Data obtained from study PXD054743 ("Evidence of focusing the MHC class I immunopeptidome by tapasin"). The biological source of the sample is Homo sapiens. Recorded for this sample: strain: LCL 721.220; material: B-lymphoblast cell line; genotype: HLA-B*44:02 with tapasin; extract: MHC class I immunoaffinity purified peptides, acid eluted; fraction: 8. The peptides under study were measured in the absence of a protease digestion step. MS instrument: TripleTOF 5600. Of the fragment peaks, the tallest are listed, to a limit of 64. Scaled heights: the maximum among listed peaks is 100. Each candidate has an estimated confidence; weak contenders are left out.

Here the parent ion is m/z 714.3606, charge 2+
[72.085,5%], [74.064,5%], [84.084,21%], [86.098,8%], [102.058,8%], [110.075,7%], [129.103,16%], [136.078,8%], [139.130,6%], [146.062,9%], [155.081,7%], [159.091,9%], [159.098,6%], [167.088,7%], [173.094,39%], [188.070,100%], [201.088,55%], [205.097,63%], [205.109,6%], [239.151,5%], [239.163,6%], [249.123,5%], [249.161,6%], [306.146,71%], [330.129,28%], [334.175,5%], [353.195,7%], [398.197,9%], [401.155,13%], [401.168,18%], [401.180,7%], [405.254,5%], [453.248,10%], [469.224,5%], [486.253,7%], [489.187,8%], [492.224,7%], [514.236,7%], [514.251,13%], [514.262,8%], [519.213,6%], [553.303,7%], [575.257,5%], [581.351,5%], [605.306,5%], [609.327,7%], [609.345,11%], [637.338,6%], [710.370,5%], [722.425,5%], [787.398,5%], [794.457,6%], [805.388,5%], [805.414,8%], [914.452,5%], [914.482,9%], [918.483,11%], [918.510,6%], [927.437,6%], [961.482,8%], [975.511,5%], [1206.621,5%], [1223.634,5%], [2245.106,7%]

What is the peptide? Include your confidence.
AEEALKYIGFTW, good

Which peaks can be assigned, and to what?
306.146 [y2+], 205.097 [y1+], 201.088 [b2+], 173.094 [a2+], 330.129 [b3+], 401.168 [b4+], 514.251 [b5+], 918.483 [b8+], 914.482 [y7+], 159.091 [imm(W)], 136.078 [imm(Y)], 805.414 [b7+], 86.098 [imm(L/I)], 492.224 [y4-H2O+], 1206.621 [b11-NH3+], 787.398 [b7-H2O+], 605.306 [y5-H2O+], 249.123 [FT internal], 975.511 [b9+], 405.254 [LKY internal], 334.175 [YIG internal], 1223.634 [b11+]

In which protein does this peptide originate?
Intraflagellar transport protein 57 homolog (IFT57, Q9NWB7), residues 152 to 163.

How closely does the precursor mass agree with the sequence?
Theory gives m/z 714.3639; the error is then -4.6 ppm.

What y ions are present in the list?
y1, y2 and y7.